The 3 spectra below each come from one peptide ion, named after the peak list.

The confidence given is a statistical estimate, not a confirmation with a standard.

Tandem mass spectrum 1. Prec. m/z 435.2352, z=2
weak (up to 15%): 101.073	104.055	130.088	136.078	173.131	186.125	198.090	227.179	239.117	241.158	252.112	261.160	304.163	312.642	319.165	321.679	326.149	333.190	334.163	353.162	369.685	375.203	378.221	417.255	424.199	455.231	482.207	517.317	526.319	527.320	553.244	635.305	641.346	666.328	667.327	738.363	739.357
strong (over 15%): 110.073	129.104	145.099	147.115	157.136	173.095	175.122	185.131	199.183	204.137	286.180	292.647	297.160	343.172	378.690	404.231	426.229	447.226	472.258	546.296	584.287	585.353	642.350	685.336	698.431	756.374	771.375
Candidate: IATHNEGK (confidence 99%)
Bonds covered: 6 of 7
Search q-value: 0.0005
From protein: dITP/XTP pyrophosphatase (rdgB, A0A1D2L735)
Location: 6-13
Peak labels: imm H (110.073); y(1)-H2O (129.104); y(1)-NH3 (130.088); internal-AT-CO (145.099); y(1) (147.115); a(2) (157.136); internal-AT (173.095); b(2) (185.131); y(2)-H2O (186.125); y(2) (204.137); internal-TH (239.117); internal-HN (252.112); b(3) (286.180); y(5)++ (292.647); y(6)-H2O++ (334.163); y(6)++ (343.172); internal-THN (353.162); y(7)-H2O++ (369.685); y(7)++ (378.690); internal-ATHN (424.199); precursor-H2O++ (426.229); y(4) (447.226); internal-THNE (482.207); y(5) (584.287); b(6) (666.328); y(6)-H2O (667.327); y(6) (685.336); y(7)-H2O (738.363); y(7) (756.374)

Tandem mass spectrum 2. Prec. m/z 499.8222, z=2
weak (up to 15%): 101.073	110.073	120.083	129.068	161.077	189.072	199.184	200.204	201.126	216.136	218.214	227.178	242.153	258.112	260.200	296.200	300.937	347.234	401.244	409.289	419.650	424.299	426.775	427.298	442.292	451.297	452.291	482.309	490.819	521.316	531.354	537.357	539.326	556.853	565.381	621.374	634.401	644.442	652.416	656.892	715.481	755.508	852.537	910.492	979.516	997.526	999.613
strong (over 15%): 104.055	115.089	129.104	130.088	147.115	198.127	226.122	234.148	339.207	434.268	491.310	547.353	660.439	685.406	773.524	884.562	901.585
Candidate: PQLLLSLSK (confidence 99%)
Bonds covered: 8 of 8
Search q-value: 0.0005
From protein: dITP/XTP pyrophosphatase (rdgB, A0A1D2L735)
Location: 194-202
Peak labels: imm Q (101.073); y(1)-H2O (129.104); y(1)-NH3 (130.088); y(1) (147.115); a(2) (198.127); internal-LL-CO (199.184); internal-LS (201.126); y(2)-H2O (216.136); b(2) (226.122); internal-LL (227.178); y(2) (234.148); internal-QL (242.153); b(3) (339.207); y(3) (347.234); internal-LSLS (401.244); a(4) (424.299); internal-LLLS (427.298); y(4) (434.268); y(8)-H2O++ (442.292); y(8)++ (451.297); b(4) (452.291); precursor-H2O++ (490.819); precursor-NH3++ (491.310); y(5) (547.353); b(5) (565.381); b(6)-H2O (634.401); b(6) (652.416); y(6) (660.439); y(7)-H2O (755.508); y(7) (773.524); b(8) (852.537); y(8)-NH3 (884.562); y(8) (901.585)

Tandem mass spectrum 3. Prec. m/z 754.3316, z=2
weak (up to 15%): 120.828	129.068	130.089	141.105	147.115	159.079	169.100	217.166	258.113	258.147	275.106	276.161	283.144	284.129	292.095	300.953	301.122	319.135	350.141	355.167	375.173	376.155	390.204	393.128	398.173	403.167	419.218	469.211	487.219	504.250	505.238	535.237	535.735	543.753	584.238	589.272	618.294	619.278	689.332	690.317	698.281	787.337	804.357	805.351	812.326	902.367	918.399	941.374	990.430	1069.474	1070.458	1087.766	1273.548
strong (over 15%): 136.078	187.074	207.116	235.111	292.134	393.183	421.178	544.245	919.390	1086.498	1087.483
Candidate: YAGEPANDAN[Deamidated]NNEK (confidence 85%); alternatively YAGEPANDANN[Deamidated]NEK (confidence 10%)
Bonds covered: 12 of 13
From protein: dITP/XTP pyrophosphatase (rdgB, A0A1D2L735)
Location: 89-102
Peak labels for the first candidate: internal-AG (129.068); y(1)-NH3 (130.089); imm Y (136.078); internal-PA-CO (141.105); y(1) (147.115); internal-GE-CO (159.079); internal-PA (169.100); internal-GE (187.074); a(2) (207.116); b(2) (235.111); internal-AGE (258.113); y(2)-H2O (258.147); y(2) (276.161); internal-PAN (283.144); internal-GEP (284.129); b(3) (292.134); internal-AND (301.122); internal-AGEP (355.167); y(3) (390.204); a(4) (393.183); internal-PAND (398.173); b(4)-H2O (403.167); b(4) (421.178); internal-PANDA (469.211); y(4)-NH3 (487.219); y(4) (504.250); y(10)-H2O++ (535.237); y(10)-NH3++ (535.735); y(10)++ (544.245); internal-PANDAN[Deamidated] (584.238); b(6) (589.272); y(5) (619.278); y(6) (690.317); y(7)-H2O (787.337); y(7) (805.351); y(8)-NH3 (902.367); y(8) (919.390); y(9) (990.430); y(10)-H2O (1069.474); y(10)-NH3 (1070.458); y(10) (1087.483); y(12) (1273.548)

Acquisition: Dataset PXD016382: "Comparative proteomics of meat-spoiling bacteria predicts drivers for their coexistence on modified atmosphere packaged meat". The proteins had been digested by trypsin. The peptide ions were fragmented by HCD; the mass spectrometer was Q Exactive HF-X.